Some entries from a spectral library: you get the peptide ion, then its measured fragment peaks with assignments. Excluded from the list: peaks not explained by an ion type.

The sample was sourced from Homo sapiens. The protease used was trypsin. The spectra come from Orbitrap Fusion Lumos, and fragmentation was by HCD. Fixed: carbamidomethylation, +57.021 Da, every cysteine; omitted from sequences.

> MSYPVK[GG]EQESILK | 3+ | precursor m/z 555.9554
147.112 15 y1
169.132 16 int(PV-CO)
191.085 19 a2
197.129 11 int(PV)
260.196 17 y2
439.268 16 int(PVK[GG])
460.315 20 y4
642.862 100 y10 2+
724.389 19 y11 2+
846.456 26 y7
1088.592 29 y8
1284.707 10 y10
Match confidence: confident

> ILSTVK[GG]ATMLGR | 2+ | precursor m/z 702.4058
199.180 46 a2
227.175 26 b2
232.140 14 y2
345.224 19 y3
445.748 17 y7 2+
476.263 13 y4
495.284 24 y8 2+
536.793 12 y9-H2O 2+
577.313 33 y5
589.324 18 y10 2+
645.868 11 y11 2+
648.348 59 y6
890.487 90 y7
989.552 29 y8
1090.594 21 y9
1177.635 100 y10
Match confidence: confident

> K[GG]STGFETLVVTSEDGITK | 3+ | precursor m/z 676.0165
159.077 13 int(TG)
201.124 17 y4-NH3 2+
248.160 17 y2
418.267 18 y4
480.743 16 b8-H2O 2+
481.241 22 b8-NH3 2+
489.752 17 b8 2+
635.315 15 b5
749.370 52 y7
761.391 24 y14-NH3 2+
764.360 17 b6
847.404 44 b7-H2O
850.412 100 y8
865.403 56 b7
949.487 94 y9
978.492 63 b8
1048.554 43 y10
1077.562 26 b9
Match confidence: confident